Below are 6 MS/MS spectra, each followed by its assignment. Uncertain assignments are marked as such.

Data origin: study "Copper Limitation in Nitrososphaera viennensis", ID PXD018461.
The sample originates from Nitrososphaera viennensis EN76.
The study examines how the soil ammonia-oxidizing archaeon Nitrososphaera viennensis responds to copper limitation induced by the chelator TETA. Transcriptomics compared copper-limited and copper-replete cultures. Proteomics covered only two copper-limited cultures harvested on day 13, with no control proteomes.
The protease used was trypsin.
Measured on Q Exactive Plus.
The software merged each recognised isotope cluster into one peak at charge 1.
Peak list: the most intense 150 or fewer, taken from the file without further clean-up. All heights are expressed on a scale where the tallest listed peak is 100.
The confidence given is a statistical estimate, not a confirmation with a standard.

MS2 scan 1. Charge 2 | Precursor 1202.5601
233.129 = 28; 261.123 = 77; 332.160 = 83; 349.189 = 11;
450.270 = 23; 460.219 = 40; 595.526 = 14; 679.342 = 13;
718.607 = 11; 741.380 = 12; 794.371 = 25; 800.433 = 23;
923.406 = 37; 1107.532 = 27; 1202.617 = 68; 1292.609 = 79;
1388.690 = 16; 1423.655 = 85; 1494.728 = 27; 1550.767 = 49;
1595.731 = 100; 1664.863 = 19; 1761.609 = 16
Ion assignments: y4 = 450.270, y6 +ND = 679.342, y7 +D = 794.371, y8 +E = 923.406, y10 +AI = 1107.532, y12 +GQ = 1292.609, y13 +M = 1423.655, y15 +TA = 1595.731, b3-H2O = 332.160, int YP-CO = 233.129, int YP = 261.123, int PYAQ = 460.219
Suggested sequence: SVYPYAQTAMGQAIEDNDGFVK
Match confidence: highly likely
Modifications: none
Molecular formula: C106H158N26O36S
Calculated monoisotopic mass: 2403.1053 Da
Explained intensity: 70%
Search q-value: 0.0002
Protein's organism: Nitrososphaera viennensis

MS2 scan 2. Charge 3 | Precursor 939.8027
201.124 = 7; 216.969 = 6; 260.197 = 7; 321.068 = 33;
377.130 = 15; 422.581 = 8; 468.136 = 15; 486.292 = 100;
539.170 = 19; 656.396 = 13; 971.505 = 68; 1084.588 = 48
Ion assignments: y2 +IK = 260.197, y4 +PE = 486.292, y6 +GL = 656.396, y9 +GEE = 971.505, y10 +L = 1084.588, b2 +C[Carbamidomethyl]C[Carbamidomethyl] = 321.068, b3 +F = 468.136, b4 +A = 539.170
Suggested sequence: C[Carbamidomethyl]C[Carbamidomethyl]FAMIEKGPQLNALLGEEGLPEIK
Match confidence: highly likely
Modifications: carbamidomethylation on C1 and carbamidomethylation on C2
Molecular formula: C123H201N31O38S3
Calculated monoisotopic mass: 2816.3911 Da
Explained intensity: 89%
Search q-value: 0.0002
Protein's organism: Nitrososphaera viennensis

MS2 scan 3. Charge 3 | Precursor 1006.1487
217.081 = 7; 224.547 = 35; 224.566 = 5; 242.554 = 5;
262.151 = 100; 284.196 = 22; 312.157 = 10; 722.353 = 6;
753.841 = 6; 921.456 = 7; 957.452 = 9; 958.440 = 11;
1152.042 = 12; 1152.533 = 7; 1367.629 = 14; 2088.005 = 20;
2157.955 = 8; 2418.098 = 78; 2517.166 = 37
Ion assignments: y2 +SR = 262.151, y8 = 957.452, y17 2+ = 921.456, y21 2+ = 1152.042, y22 +D = 2418.098, y23 +V = 2517.166, b3 +GIL = 284.196, int SE = 217.081, y21 2+ iso1 = 1152.533
Suggested sequence: GILSEVDTDNMQSAISGILDGRGFYDSR
Match confidence: highly likely
Modifications: none
Molecular formula: C127H202N36O47S
Calculated monoisotopic mass: 3015.4244 Da
Explained intensity: 70%
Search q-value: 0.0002
Protein's organism: Nitrososphaera viennensis

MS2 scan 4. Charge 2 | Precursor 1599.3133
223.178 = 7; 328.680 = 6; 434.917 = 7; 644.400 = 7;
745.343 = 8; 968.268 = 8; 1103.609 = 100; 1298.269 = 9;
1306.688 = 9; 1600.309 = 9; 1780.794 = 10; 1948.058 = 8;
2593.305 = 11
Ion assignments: y6 = 644.400, y10 = 1103.609
Suggested sequence: EAYKNNNNYDLVLLDIAMPQFSGLDVLK
Match confidence: about even

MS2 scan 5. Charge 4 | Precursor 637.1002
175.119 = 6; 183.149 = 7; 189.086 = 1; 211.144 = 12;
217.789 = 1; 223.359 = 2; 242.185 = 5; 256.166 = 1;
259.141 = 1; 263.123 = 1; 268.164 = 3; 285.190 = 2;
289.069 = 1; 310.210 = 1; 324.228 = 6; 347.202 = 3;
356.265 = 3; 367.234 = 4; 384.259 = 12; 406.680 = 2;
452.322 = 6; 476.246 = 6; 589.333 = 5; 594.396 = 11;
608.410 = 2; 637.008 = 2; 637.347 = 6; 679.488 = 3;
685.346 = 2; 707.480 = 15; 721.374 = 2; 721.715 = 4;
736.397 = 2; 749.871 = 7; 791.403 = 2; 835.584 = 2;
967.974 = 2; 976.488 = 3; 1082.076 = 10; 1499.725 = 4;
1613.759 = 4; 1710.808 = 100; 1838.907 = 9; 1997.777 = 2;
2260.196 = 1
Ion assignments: y1 +R = 175.119, y3 +AT = 347.202, y4 +E = 476.246, y5 +I = 589.333, y6 +F = 736.397, y11 2+ = 685.346, y12 2+ +E = 749.871, y13 +D = 1613.759, y14 +P = 1710.808, y15 +K = 1838.907, y16 2+ +L = 976.488, y18 3+ +PL = 721.374, b3 +KGV = 285.190, b4 +V = 384.259, b6 +PL = 594.396, b7 +L = 707.480, b8 +K = 835.584, y2-NH3 = 259.141, y16-NH3 2+ = 967.974, b3-NH3 = 268.164, b4-NH3 = 367.234, a4 = 356.265, a7 = 679.488, int PL-CO = 183.149, int PL = 211.144, int LK = 242.185, int GVV = 256.166, int VPL = 310.210, int PLL = 324.228, int PLLK = 452.322, y18 3+ iso1 = 721.715
Suggested sequence: KGVVPLLKPDEARNEYFIEATR
Match confidence: almost certain
Modifications: none
Molecular formula: C115H185N31O34
Calculated monoisotopic mass: 2544.3700 Da
Explained intensity: 87%
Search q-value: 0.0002
Protein's organism: Nitrososphaera viennensis

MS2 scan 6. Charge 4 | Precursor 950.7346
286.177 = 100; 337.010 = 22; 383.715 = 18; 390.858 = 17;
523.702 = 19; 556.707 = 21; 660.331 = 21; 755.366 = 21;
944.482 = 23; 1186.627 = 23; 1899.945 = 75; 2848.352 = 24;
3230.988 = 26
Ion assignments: y5 = 660.331, y8 +GVQ = 944.482, y10 +LE = 1186.627, y13 2+ +HDA = 755.366, b3 +TAL = 286.177
Suggested sequence: TALILAEELQMHDADIASAALLHDALEGVQEQEVR
Match confidence: about even